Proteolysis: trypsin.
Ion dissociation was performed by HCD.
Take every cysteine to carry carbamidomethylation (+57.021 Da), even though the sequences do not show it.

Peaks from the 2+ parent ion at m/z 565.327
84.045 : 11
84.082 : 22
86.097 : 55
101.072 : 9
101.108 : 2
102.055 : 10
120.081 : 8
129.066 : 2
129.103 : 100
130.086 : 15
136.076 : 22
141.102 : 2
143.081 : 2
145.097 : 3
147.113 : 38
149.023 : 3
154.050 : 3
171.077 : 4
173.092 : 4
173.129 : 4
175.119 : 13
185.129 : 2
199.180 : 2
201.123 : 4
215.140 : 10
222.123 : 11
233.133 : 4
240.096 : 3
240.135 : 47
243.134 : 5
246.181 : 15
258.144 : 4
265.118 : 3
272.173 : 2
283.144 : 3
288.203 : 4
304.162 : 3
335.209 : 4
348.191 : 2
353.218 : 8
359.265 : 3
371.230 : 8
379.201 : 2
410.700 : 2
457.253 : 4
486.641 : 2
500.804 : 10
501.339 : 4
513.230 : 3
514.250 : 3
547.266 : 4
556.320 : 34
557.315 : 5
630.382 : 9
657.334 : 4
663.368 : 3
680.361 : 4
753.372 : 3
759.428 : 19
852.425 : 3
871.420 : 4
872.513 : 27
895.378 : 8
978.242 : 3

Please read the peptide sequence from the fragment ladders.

The 2+ precursor at m/z 565.327 corresponds to a neutral mass of 1128.639 Da.

y ions read from the C-terminal end; the starting point is water plus a proton (19.018):
y1 147.113: +128.095 = K
y2 246.181: +99.068 = V
y3 359.265: +113.084 = L/I
y5 501.339: +142.074 = possibly A + A
y6 630.382: +129.043 = possibly E
y7 759.428: +129.046 = E
y8 872.513: +113.085 = L/I
MH+ exceeds the last y ion by 257.13, corresponding to a gap consistent with A + W, or E + K, or R + T

Start at 1.007 (a proton) and follow the b series from the N-terminus:
b2 258.144: +257.137 = a gap consistent with E + K, or R + T
b3 371.230: +113.086 = L/I

So far the sequence reads (257.137 Da)LE(129.043 Da)(142.074 Da)LVK, with masses in place of the unread parts. L is written for L/I.

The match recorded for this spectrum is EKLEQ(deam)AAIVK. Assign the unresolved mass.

Gap 257.137 -> EK (257.138)
Gap 129.043 -> Q(deam) (129.043)
Gap 142.074 -> AA (142.074)
Calculated mass 1128.639 Da; observed 1128.639 Da.

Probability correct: 0.99
Matched peaks: {"y1": 147.113, "y2": 246.181, "y3": 359.265, "y5": 501.339, "y6": 630.382, "y7": 759.428, "y8": 872.513, "y9++": 500.804, "b2": 258.144, "b3": 371.230, "y1-H2O": 129.103, "y1-NH3": 130.086, "b2-H2O": 240.135, "b3-H2O": 353.218, "b7-H2O": 753.372, "a1": 102.055, "parent-H2O++": 556.320, "internal AA": 143.081, "internal AI": 185.129, "internal LE-CO": 215.140, "internal LE": 243.134, "immonium E-H2O": 84.045, "immonium K-NH3": 84.082, "immonium L/I": 86.097, "immonium K": 101.108}